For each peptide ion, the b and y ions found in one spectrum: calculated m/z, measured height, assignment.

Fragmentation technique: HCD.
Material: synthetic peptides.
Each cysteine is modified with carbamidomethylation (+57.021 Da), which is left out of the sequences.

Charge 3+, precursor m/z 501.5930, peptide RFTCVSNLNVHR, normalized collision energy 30
156.593 4 y2(2+)
175.119 31 y1
206.127 3 y3(2+)
263.148 6 y4(2+)
283.131 12 b4(2+)
304.177 5 b2
312.178 32 y2
319.690 11 y5(2+)
332.665 6 b5(2+)
376.181 19 b6(2+)
376.712 4 y6(2+)
405.224 17 b3
411.246 40 y3
420.228 9 y7(2+)
433.203 4 b7(2+)
489.745 11 b8(2+)
525.289 100 y4
565.255 96 b4
638.373 44 y5
664.324 46 b5
751.356 25 b6
752.416 39 y6
839.448 45 y7
865.398 62 b7
938.517 1 y8
978.483 7 b8
1092.526 7 b9
1191.594 3 b10

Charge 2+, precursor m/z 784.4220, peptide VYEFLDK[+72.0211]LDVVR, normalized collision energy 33
175.119 25 y1
263.139 57 b2
274.187 12 y2
373.256 26 y3
392.182 30 b3
401.245 2 y6(2+)
488.283 24 y4
515.301 2 y8(2+)
539.250 4 b4
588.835 2 y9(2+)
601.367 26 y5
801.483 50 y6
916.510 100 y7
1029.594 75 y8
1176.662 80 y9
1305.705 69 y10
1468.768 6 y11

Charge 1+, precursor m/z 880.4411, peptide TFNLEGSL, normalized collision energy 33
132.102 3 y1
219.134 3 y2
249.123 41 b2
363.166 100 b3
476.250 21 b4
518.282 4 y5
605.293 8 b5
662.314 3 b6

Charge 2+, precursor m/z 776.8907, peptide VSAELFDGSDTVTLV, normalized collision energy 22
118.086 7 y1
231.170 100 y2
332.218 51 y3
387.187 35 b4
500.271 47 b5
647.340 49 b6
762.367 33 b7
906.441 18 y9
1021.447 13 b10
1053.510 13 y10
1122.495 27 b11
1221.563 40 b12
1322.611 53 b13

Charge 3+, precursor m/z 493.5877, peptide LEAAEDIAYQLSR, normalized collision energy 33
175.119 39 y1
243.134 50 b2
262.151 23 y2
314.171 21 b3
333.682 4 y5(2+)
375.235 60 y3
385.208 13 b4
503.294 72 y4
514.251 6 b5
629.278 36 b6
666.357 100 y5
737.394 67 y6
742.362 6 b7
850.478 6 y7
965.505 6 y8

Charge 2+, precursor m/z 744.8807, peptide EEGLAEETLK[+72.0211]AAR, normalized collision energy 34
175.119 51 y1
246.156 9 y2
259.092 16 b2
316.114 26 b3
317.193 20 y3
429.198 3 b4
517.309 20 y4
630.393 12 y5
731.441 36 y6
860.484 54 y7
989.526 80 y8
1060.563 100 y9
1173.647 10 y10
1230.669 26 y11

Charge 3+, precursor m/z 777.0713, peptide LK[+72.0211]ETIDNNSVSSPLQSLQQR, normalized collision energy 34
175.119 100 y1
303.178 11 y2
314.207 31 b2
431.236 11 y3
443.250 12 b3
631.352 16 y5
759.411 11 y6
872.495 13 y7
893.447 57 b16(2+)
893.458 57 y16(2+)
969.548 27 y8
1056.580 19 y9
1143.612 43 y10
1242.680 17 y11

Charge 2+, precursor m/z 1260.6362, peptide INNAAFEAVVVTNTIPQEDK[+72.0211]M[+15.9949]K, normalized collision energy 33
228.134 13 b2
294.148 5 y2
342.177 10 b3
413.214 9 b4
484.251 7 b5
494.264 13 y3
609.291 7 y4
738.334 8 y5
831.400 9 b8
930.468 10 b9
963.445 100 y7
1076.529 6 y8
1392.667 6 y11
1590.804 5 y13